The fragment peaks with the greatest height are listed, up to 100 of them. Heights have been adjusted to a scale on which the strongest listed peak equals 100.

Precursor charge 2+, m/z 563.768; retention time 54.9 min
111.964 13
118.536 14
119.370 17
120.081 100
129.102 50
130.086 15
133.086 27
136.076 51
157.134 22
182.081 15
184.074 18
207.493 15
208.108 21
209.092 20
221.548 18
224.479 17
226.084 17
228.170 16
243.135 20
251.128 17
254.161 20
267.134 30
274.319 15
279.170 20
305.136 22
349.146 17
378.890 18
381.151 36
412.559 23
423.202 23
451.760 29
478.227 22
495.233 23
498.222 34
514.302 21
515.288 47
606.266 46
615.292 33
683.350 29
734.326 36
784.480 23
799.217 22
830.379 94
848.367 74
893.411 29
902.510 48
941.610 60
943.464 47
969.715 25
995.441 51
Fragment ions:
Imm-F	120.08
b7	848.37
b8	995.44
b5	606.27
b6	734.33
b3	381.15
b8++	498.22
internal PQQNF	615.29
y2	279.17
Candidates, best first: {"HQDPQQNFL": "high, 95%"}
Mods: none | Theoretical neutral mass: 1125.5203 Da | Bond coverage: 5 of 8 | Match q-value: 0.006 | Source protein: Bifunctional peptidase and arginyl-hydroxylase JMJD5 (KDM8, Q8N371) | Precursor neutral mass: 1125.521 Da | Order taken from the database: H1-D3, P4-Q5

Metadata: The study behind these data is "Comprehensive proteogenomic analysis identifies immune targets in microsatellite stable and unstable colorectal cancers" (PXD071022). Sample species: Homo sapiens. Frozen tumour tissue was homogenised and lysed in CHAPS. MHC I complexes were immunoprecipitated with W6/32, eluted with acid and peptides desalted on C18 stage tips. Runs used a nanoLC Aurora 25 cm C18 column with a 106 min gradient on an Orbitrap Ascend in DDA mode. Experimental condition: material: primary tumor tissue (colon); clinical group: gastrointestinal stromal tumor; extract: HLA class I peptides (W6/32 immunoprecipitation). Peptides analyzed as is, no protease digest. Tandem mass spectra were obtained on Orbitrap Ascend.